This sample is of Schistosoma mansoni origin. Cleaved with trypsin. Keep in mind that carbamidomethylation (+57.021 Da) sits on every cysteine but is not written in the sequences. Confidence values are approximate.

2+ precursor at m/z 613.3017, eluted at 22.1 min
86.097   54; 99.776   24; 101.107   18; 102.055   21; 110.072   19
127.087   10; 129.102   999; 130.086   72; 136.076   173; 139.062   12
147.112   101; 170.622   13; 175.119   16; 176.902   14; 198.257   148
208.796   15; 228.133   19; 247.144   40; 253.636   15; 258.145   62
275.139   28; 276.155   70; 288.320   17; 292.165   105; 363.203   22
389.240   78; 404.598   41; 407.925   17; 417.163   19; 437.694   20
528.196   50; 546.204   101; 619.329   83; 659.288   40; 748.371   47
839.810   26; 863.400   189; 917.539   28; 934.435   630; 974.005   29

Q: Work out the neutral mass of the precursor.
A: 1224.589 Da, i.e. (m/z − 1.00728) × 2.

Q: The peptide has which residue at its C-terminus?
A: It is lysine (K).

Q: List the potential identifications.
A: YKADETEIEK, 99%

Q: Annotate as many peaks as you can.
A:
y(1)-H2O: 129.102
y(8): 934.435
y(7): 863.400
imm Y: 136.076
b(2): 292.165
y(1): 147.112
y(5): 619.329
y(3): 389.240
y(1)-NH3: 130.086
y(2): 276.155
y(2)-H2O: 258.145
imm L/I: 86.097
y(6): 748.371
b(2)-NH3: 275.139
b(3): 363.203
imm E: 102.055
ADET internal: 417.163
imm K: 101.107

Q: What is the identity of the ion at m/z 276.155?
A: That's y(2) at m/z 276.155, in other words the last 2 residues (EK), charge 1+.

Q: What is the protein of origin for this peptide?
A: Major vault protein (A0A5K4F4G0), residues 782 to 791 (other genes whose proteins hold it: 1).

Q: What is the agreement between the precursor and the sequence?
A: The calculated m/z equals 613.3010; accordingly, the error equals +1.2 ppm.

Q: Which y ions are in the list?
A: y1, y2, y3, y5, y6, y7 and y8.